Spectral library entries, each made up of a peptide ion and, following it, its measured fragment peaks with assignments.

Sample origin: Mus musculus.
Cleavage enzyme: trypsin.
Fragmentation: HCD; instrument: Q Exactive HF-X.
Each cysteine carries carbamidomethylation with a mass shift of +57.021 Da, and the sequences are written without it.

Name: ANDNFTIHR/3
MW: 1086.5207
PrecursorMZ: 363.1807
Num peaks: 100
102.056 134
104.053 70
110.072 345 immonium H
112.087 66 immonium R-NH3
115.087 379
120.081 943 immonium F
129.102 809
130.086 275
136.076 112
141.066 430
143.082 144
143.118 173
147.113 305
155.118 125
158.092 123 a2
159.092 75
169.061 314 b2-NH3
170.060 59
171.114 77
175.119 890 y1
177.102 138
184.072 68
185.056 113
186.088 215 b2
202.083 135 ND-CO internal
203.121 205
205.117 79
212.067 94
213.051 134
213.135 68 y3^2
215.880 74
215.907 190
221.128 86
230.078 446 ND internal
231.115 88
234.124 93
234.146 62
263.167 483
263.664 159
274.188 83
282.072 65
295.152 108 y2-NH3
303.918 131
306.678 64
307.178 88
309.083 87
310.066 78
312.178 928 y2
324.859 112
327.094 157
328.189 63 y5-H2O^2
337.192 195 y5^2
342.184 58
344.118 57 NDN internal
345.220 76
351.859 56
357.212 78
377.188 106
382.222 64
385.702 84 y6-NH3^2
387.270 62
389.238 63
394.214 85 y6^2
407.264 75
411.130 57
422.732 149
425.262 781 y3
425.700 66
434.207 68
434.707 75
441.334 61
443.217 110 y7-NH3^2
451.728 95 y7^2
456.721 76
458.251 55
472.267 83
482.720 128
486.784 100
491.231 84
491.723 222
500.237 225 y8-NH3^2
508.297 58 y4-H2O
508.748 61 y8^2
516.313 68
526.310 999 y4
536.293 63
540.176 62
540.284 65
547.337 64
612.344 99
613.352 101
673.377 457 y5
683.361 61
711.415 81
712.417 87
713.419 97
787.422 135 y6
788.415 58
844.466 119
913.429 62
Confidence: 99%